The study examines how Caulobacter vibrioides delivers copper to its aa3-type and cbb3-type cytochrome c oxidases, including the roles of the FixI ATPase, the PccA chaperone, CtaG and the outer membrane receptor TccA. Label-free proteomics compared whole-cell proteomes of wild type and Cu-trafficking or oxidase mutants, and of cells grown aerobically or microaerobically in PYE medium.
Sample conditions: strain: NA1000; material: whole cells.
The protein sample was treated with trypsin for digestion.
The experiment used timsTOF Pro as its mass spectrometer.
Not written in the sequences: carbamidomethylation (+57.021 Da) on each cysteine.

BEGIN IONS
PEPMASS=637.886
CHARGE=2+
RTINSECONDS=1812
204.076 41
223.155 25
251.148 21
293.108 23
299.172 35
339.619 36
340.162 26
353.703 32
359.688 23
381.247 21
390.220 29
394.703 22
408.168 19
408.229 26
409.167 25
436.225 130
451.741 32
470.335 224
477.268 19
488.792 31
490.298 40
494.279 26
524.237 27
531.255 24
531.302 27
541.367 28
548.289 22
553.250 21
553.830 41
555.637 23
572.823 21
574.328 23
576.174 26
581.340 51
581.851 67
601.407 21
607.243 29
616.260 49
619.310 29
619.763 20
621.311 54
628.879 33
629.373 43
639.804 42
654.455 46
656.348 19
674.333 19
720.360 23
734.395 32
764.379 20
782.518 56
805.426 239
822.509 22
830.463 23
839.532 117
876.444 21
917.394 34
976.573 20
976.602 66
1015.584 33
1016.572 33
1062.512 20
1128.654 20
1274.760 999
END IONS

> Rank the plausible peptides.
IGQHGQLAPLLK (prob. 99%)

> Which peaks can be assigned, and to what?
prec 1274.760
b8 805.426
y4 470.335
b4 436.225
y8 839.532
y9 976.602
y7 782.518
b6 621.311
y11^2+ 581.340
y6 654.455
prec-NH3^2+ 629.373
b3 299.172
prec-H2O^2+ 628.879
b10 1015.584
b9^2+ 451.741
b7 734.395
y9^2+ 488.792
y5 541.367
y8-NH3 822.509
b8-NH3^2+ 394.703
y11-NH3^2+ 572.823
b11 1128.654

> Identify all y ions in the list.
y4, y5, y6, y7, y8, y9 and y11.

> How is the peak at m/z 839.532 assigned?
m/z 839.532 = y8; the last 8 residues (GQLAPLLK), charge 1+.

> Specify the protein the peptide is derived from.
Phosphoenolpyruvate carboxylase (ppc, Q9A871), residues 240 to 251.

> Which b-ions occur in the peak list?
b3, b4, b6, b7, b8, b9, b10 and b11.